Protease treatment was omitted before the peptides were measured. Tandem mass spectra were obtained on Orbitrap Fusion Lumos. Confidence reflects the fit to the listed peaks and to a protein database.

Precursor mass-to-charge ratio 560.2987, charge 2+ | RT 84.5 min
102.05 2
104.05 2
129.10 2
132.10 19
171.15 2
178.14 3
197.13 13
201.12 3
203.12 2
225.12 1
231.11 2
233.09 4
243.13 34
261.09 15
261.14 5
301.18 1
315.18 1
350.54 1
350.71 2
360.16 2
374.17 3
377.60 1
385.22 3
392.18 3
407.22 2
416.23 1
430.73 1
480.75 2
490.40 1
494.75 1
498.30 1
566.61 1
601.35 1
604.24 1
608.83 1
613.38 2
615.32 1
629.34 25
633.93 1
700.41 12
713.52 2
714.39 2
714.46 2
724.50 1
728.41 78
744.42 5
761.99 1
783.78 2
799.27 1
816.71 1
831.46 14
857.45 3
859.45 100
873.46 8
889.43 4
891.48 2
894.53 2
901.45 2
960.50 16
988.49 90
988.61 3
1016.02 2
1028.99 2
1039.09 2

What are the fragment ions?
ion	m/z
y1	132.10
y2	261.14
y3	392.18
y7	891.48
b3	385.22
b4	498.30
b5	629.34
b5 2+	315.18
b6	728.41
b7	859.45
b8	988.49
b8 2+	494.75
y2-H2O	243.13
y3-H2O	374.17
y7-H2O	873.46
a2	201.12
a5	601.35
a6	700.41
a7	831.46
a8	960.50
MV-CO internal	203.12
MV internal	231.11
ME-CO internal	233.09
ME internal	261.09
VME internal	360.16
E immonium	102.05
M immonium	104.05

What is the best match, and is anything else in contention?
DIRLMVMEI
Est. probability: 99%

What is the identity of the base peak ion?
Peak m/z 859.45 -> b7: the first 7 residues (DIRLMVM), charge 1+.